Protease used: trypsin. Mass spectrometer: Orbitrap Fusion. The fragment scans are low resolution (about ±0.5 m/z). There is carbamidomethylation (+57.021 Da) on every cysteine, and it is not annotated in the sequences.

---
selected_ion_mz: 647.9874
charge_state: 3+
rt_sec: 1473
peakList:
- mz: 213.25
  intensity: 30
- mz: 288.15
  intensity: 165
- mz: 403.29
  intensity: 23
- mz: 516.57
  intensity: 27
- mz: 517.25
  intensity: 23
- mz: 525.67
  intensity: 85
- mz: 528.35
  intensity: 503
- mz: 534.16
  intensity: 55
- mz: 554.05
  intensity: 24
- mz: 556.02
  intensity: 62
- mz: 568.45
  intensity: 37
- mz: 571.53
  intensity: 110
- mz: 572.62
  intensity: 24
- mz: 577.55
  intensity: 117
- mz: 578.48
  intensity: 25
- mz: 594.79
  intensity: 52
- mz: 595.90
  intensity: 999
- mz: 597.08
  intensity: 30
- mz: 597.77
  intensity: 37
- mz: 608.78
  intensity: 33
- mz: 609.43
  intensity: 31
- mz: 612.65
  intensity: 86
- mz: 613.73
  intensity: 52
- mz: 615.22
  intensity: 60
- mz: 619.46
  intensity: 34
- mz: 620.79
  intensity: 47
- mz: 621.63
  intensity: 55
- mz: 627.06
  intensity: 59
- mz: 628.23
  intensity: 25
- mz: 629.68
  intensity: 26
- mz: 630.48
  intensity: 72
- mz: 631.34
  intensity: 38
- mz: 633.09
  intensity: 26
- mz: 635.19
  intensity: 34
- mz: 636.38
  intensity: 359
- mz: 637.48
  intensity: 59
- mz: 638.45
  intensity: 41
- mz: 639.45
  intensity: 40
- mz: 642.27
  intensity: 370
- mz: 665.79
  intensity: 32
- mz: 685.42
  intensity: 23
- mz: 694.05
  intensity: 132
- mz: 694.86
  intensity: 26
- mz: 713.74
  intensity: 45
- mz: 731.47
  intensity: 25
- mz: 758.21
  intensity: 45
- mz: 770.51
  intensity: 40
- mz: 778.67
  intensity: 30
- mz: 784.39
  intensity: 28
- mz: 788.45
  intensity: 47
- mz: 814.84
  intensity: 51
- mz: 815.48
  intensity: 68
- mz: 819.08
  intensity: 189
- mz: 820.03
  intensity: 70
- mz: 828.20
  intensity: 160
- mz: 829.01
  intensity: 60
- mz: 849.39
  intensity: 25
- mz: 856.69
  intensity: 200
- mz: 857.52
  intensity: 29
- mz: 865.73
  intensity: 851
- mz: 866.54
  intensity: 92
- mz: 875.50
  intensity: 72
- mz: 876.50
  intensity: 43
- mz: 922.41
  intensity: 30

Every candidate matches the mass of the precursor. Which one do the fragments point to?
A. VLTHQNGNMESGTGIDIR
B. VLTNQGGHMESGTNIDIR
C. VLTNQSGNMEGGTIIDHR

Answer: B, VLTNQGGHMESGTNIDIR. Per candidate, the matched b and y ions number 14 for A, 23 for B and 8 for C.

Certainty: near certain, 99%
Peak labels: 213.25 -> b2, 288.15 -> y2, 403.29 -> y3, 525.67 -> b10-H2O^2 or b10-NH3^2, 528.35 -> a5, 571.53 -> y16-H2O^3, 577.55 -> y16^3 or b11^2, 630.48 -> y5, 631.34 -> y5+i, 636.38 -> y11^2, 642.27 -> prec-H2O^3, 694.05 -> y13^2, 731.47 -> y6, 788.45 -> y7, 819.08 -> b16-H2O^2, 828.20 -> b16^2, 856.69 -> y16-H2O^2 or y16-NH3^2, 865.73 -> y16^2, 875.50 -> y8, 876.50 -> y8+i